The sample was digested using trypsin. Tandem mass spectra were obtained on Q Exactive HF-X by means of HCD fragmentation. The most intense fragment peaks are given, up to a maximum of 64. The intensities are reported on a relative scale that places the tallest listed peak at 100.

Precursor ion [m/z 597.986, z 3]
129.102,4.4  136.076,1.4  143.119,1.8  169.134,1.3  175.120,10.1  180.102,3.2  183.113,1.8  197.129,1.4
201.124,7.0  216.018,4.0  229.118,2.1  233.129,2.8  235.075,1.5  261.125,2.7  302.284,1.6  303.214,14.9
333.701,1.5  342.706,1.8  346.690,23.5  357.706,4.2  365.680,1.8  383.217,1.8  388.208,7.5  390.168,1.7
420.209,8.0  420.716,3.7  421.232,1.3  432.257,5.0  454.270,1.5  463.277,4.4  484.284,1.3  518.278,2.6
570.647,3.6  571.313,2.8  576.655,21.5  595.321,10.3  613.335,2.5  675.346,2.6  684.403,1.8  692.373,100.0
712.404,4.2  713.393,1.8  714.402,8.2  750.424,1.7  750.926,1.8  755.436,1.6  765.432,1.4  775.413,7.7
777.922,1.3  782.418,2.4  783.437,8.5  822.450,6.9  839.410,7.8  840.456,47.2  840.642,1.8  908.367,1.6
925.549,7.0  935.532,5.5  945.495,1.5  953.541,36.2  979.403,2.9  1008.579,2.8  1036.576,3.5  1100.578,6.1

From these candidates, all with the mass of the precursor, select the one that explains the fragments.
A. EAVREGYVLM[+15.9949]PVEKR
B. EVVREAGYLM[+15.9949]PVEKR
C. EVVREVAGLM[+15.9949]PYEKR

C

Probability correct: 0.99
Fragment matches: 136.08 is imm(Y) | 175.12 is y1 | 201.12 is a2 | 229.12 is b2 | 261.13 is LM[+15.9949] internal | 303.21 is y2 | 346.69 is y5(2+) | 383.22 is b7-18(2+) | 388.21 is y6-64(2+) | 390.17 is PYE internal | 420.21 is y6(2+) | 432.26 is y3 | 484.28 is b4 | 576.66 is p-64(3+) | 595.32 is y4 | 613.34 is b5 | 675.35 is y5-17 | 684.40 is a6 | 692.37 is y5 | 712.40 is b6 | 750.42 is y13-64(2+) | 750.93 is y13-64(2+) iso1 | 765.43 is b7-18 | 775.41 is y6-64 | 782.42 is y13(2+) | 783.44 is b7 | 822.45 is b8-18 | 839.41 is y6 | 840.46 is b8 | 925.55 is a9 | 935.53 is b9-18 | 953.54 is b9 | 1036.58 is b10-64 | 1100.58 is b10